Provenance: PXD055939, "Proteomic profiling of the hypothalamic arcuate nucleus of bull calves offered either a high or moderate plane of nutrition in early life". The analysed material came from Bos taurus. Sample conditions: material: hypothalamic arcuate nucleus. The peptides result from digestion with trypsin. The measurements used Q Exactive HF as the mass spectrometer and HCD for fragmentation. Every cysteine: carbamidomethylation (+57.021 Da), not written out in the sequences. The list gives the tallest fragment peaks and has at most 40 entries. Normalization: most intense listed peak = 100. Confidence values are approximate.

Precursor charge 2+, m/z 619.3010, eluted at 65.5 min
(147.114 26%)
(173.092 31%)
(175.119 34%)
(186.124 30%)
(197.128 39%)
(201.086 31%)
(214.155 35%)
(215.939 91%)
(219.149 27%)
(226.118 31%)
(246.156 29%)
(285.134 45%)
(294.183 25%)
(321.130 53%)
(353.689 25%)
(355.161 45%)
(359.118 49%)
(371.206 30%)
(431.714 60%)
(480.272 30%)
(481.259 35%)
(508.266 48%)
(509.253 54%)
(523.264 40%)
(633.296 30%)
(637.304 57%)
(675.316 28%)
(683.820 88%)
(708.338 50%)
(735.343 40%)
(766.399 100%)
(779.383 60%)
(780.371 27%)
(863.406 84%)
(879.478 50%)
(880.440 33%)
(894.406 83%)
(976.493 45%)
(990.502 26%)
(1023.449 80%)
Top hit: DDQITLEEFK, fairly confident, 90%
Formula: C54H84N12O21
Error: +0.0 ppm
Bonds covered: 4 of 9
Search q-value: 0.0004
Organism: Bos taurus
Order not shown by the fragments: D1-Q3, T5-E8
Annotation:
147.114	y1
294.183	y2
766.399	y6
879.478	y7
359.118	b3
990.502	y8-NH3